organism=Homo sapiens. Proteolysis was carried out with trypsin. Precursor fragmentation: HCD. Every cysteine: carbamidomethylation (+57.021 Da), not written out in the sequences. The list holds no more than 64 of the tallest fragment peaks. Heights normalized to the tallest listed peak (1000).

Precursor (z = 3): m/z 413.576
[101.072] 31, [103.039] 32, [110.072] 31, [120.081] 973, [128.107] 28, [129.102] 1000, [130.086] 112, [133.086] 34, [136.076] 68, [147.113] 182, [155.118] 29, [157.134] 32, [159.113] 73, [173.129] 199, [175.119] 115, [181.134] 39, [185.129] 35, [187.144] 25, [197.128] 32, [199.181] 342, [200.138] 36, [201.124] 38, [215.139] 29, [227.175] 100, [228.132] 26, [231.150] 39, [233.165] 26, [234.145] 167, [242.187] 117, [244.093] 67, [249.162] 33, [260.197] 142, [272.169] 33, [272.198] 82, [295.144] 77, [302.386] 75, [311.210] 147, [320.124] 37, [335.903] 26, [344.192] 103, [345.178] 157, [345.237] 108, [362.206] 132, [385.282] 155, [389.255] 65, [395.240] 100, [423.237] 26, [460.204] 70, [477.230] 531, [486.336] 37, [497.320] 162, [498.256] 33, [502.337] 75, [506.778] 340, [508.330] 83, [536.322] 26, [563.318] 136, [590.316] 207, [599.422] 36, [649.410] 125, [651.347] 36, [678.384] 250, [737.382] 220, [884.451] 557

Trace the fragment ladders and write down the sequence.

From precursor m/z 413.576 and charge 3+, the neutral mass comes to 1237.706 Da.

y series read C-terminus first; origin at water plus a proton (19.018):
y1 147.113: +128.095 = K
y2 234.145: +87.032 = S
y3 362.206: +128.061 = Q
y4 477.230: +115.024 = D
y5 590.316: +113.086 = L/I
y6 737.382: +147.066 = F
y7 884.451: +147.069 = F
Last y ion to whole peptide (MH+): 354.26 = unidentified residues

The b series is read from the N-terminus and starts from a proton (1.007):
b2 227.175: +226.168 = maybe L/I + L/I
b4 502.337: +275.162 = perhaps F + K (order unknown)
b5 649.410: +147.073 = F

Across the two ladders, b 227.175 to the complement of y 884.451: 128.09 = K

Putting the steps together: <226.168>KFFLDQSK. This is not a full sequence. Read L as L or I.

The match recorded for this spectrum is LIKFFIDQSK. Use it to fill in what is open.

226.168 Da is LI, whose residues add up to 226.168.
Whole peptide: calculated 1237.707 Da, measured 1237.706.

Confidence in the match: 0.99
Labelled peaks: 101.072: Q immonium, 120.081: F immonium, 129.102: y1-H2O, 130.086: y1-NH3, 147.113: y1, 199.181: a2, 227.175: b2, 234.145: y2, 242.187: internal IK, 244.093: internal DQ, 295.144: internal FF, 344.192: y3-H2O, 345.178: y3-NH3, 362.206: y3, 389.255: internal IKF, 423.237: internal KFF, 460.204: y4-NH3, 477.230: y4, 502.337: b4, 506.778: y8 2+, 536.322: internal IKFF, 563.318: y9 2+, 590.316: y5, 649.410: b5, 737.382: y6, 884.451: y7